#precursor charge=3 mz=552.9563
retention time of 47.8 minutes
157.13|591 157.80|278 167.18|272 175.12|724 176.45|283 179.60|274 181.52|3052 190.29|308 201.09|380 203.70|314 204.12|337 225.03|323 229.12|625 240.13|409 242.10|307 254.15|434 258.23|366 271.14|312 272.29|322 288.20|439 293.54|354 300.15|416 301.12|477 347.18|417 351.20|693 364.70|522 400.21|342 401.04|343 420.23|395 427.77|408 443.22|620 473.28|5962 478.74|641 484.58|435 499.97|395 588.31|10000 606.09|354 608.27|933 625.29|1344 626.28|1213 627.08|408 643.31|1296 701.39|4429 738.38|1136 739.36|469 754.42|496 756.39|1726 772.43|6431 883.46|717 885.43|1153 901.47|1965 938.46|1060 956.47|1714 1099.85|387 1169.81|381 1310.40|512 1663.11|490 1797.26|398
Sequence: LGTAEGNIEALDGQLR (very high)
Modified residues: none
Molecular formula: C69H117N21O26
Calculated monoisotopic mass: 1655.8479 Da
Mass error: -0.5 ppm
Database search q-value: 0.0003
Source protein: EF-hand domain-containing protein (CHLRE_17g718900v5, A0A2K3CQ62)
Position in protein: 577-592
Protein's organism: Chlamydomonas reinhardtii
Observed mass: 1655.847 Da
Order not fixed by the main ion series: L1-N7, G13-Q14
Annotation:
175.12,y1
288.20,y2
473.28,y4
588.31,y5
701.39,y6
351.20,y6++
772.43,y7
901.47,y8
643.31,b7
756.39,b8
885.43,b9
956.47,b10
754.42,y7-H2O
883.46,y8-H2O
254.15,b3-H2O
625.29,b7-H2O
626.28,b7-NH3
738.38,b8-H2O
739.36,b8-NH3
938.46,b10-H2O
201.09,internal AE
229.12,internal LD
300.15,internal ALD
301.12,internal EGN

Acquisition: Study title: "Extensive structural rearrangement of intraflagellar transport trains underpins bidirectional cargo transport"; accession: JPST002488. Derived from Chlamydomonas reinhardtii. The study determines the structure of retrograde intraflagellar transport trains in Chlamydomonas cilia using cryo-electron tomography and in situ cross-linking mass spectrometry. Cilia from a temperature-sensitive dynein-2 mutant, shifted to the restrictive temperature to enrich retrograde trains, were cross-linked with DSSO during deciliation. Size-exclusion fractions of the digest were analysed by LC-MS in two independent preparations. Sample conditions: strain: CC-4422 (dhc1b-3, mt+); genotype: dhc1b-3 temperature-sensitive dynein-2 heavy chain mutant; material: cilia; treatment: 34 °C for 10 hours, in situ DSSO cross-linking; medium: Tris-acetate-phosphate (TAP); extract: DSSO cross-linked peptides, size exclusion chromatography fraction; fraction: SEC C4. Proteins were cut into peptides with trypsin. Tandem mass spectra were obtained on Orbitrap Eclipse.